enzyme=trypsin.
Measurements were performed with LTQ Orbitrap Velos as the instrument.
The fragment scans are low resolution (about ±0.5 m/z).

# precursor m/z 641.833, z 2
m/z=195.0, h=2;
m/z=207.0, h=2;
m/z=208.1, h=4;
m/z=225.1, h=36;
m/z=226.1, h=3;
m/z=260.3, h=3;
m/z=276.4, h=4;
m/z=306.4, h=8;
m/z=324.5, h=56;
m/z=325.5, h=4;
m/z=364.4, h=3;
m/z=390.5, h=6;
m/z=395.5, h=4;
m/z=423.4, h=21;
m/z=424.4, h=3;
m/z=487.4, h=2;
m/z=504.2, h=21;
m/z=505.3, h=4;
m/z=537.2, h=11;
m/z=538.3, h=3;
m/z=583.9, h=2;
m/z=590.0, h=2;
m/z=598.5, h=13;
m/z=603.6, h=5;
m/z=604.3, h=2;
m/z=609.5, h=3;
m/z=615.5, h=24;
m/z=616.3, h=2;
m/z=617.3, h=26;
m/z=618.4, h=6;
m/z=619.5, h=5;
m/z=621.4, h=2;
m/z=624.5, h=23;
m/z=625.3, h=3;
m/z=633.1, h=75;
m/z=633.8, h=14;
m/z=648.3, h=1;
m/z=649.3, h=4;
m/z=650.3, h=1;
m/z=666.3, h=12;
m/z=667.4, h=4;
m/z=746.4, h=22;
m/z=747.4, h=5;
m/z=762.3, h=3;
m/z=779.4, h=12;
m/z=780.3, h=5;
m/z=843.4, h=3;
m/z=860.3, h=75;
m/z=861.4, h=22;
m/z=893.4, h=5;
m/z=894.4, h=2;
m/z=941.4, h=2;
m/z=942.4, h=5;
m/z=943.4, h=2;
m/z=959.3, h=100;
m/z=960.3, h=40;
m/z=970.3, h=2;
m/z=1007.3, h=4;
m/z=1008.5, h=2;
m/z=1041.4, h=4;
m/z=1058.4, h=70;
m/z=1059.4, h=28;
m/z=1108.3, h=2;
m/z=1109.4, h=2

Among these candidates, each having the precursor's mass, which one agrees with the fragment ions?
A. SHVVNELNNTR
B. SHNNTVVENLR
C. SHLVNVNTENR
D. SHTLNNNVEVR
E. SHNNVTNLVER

Choice A, SHVVNELNNTR. Totals of matched b and y ions: 18 for A, 4 for B, 9 for C, 7 for D and 5 for E.

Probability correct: 90%
Annotated peaks: 207.0 is b2-H2O, 225.1 is b2, 423.4 is b4, 424.4 is b4 isotope, 504.2 is y4, 505.3 is y4 isotope, 537.2 is b5, 538.3 is b5 isotope, 598.5 is y10++, 617.3 is y5, 618.4 is y5 isotope, 633.1 is prec-H2O++, 633.8 is prec-NH3++, 648.3 is b6-H2O, 649.3 is b6-NH3, 650.3 is b6-NH3 isotope, 666.3 is b6, 667.4 is b6 isotope, 746.4 is y6, 747.4 is y6 isotope, 762.3 is b7-NH3, 779.4 is b7, 780.3 is b7 isotope, 843.4 is y7-NH3, 860.3 is y7, 861.4 is y7 isotope, 893.4 is b8, 894.4 is b8 isotope, 942.4 is y8-NH3, 943.4 is y8-NH3 isotope, 959.3 is y8, 960.3 is y8 isotope, 1007.3 is b9, 1008.5 is b9 isotope, 1058.4 is y9, 1059.4 is y9 isotope, 1108.3 is b10